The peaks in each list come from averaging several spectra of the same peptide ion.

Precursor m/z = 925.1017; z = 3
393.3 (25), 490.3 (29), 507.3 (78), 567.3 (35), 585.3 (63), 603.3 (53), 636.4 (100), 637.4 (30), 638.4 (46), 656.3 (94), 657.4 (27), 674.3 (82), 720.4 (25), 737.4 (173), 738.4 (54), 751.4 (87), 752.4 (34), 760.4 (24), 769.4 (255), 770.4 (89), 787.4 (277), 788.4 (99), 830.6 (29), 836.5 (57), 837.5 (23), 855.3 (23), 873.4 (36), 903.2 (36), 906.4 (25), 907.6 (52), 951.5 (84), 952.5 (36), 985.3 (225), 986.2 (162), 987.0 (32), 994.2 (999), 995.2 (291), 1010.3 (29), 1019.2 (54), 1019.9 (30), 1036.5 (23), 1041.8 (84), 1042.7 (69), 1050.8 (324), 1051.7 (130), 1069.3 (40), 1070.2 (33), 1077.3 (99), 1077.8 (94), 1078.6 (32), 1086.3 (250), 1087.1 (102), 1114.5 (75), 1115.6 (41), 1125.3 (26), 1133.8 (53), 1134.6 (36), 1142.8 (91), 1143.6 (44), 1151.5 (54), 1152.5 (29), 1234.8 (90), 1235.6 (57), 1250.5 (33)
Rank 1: GTETTLALPM[Oxidation]ASDLELYDVTENSMR - fairly confident
Mods: oxidation on M10
Molecular formula: C116H189N29O45S2
Calculated monoisotopic mass: 2772.2834 Da
Matched intensity: 62%
Residues whose order the peaks leave open: G1-T5, P9-L16, D18-V19, S23-R25
What each peak is: y3 = 393.3 | y4 = 507.3 | b6-H2O = 585.3 | b6 = 603.3 | y5 = 636.4 | y5 iso1 = 637.4 | b7-H2O = 656.3 | b7-H2O iso1 = 657.4 | b7 = 674.3 | y6-NH3 = 720.4 | y6 = 737.4 | y6 iso1 = 738.4 | b8-H2O = 769.4 | b8-H2O iso1 = 770.4 | b8 = 787.4 | b8 iso1 = 788.4 | b16 2+ = 830.6 | y8 = 951.5 | y8 iso1 = 952.5 | y17 2+ = 994.2 | b19 2+ = 1019.2 | y18 2+ = 1050.8 | y19-H2O 2+ = 1077.3 | y19 2+ = 1086.3 | y9 = 1114.5 | y9 iso1 = 1115.6 | y20 2+ = 1142.8 | b23 2+ or y22-H2O 2+ = 1234.8

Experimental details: The sample is from Rattus norvegicus. Fragmentation type: CID. MS2 resolution: low (0.5 m/z tolerance).